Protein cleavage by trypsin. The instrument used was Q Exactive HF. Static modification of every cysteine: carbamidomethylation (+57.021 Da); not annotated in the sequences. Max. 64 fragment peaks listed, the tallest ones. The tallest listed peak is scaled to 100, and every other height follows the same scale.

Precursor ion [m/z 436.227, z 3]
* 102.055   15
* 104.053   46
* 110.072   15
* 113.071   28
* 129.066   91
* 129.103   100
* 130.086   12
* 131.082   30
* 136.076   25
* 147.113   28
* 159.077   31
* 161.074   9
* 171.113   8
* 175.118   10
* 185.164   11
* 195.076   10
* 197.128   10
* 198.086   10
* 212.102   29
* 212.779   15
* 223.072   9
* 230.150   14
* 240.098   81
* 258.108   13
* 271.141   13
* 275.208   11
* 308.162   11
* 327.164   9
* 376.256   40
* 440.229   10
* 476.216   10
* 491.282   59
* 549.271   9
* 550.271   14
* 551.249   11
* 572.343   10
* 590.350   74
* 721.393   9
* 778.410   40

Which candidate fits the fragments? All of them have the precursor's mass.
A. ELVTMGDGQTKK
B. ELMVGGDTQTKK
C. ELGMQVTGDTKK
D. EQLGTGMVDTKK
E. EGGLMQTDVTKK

Answer: D
Series b and y, matched ions: 3 for A, 3 for B, 4 for C, 9 for D and 4 for E.

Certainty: very strong, 99%
Ion assignments:
147.11,y1
275.21,y2
376.26,y3
491.28,y4
590.35,y5
721.39,y6
778.41,y7
440.23,y8^2
258.11,b2
129.10,y1-H2O
130.09,y1-NH3
572.34,y5-H2O
240.10,b2-H2O
102.06,a1
131.08,int. GT-CO
159.08,int. GT
171.11,int. LG
230.15,int. TK
104.05,M immonium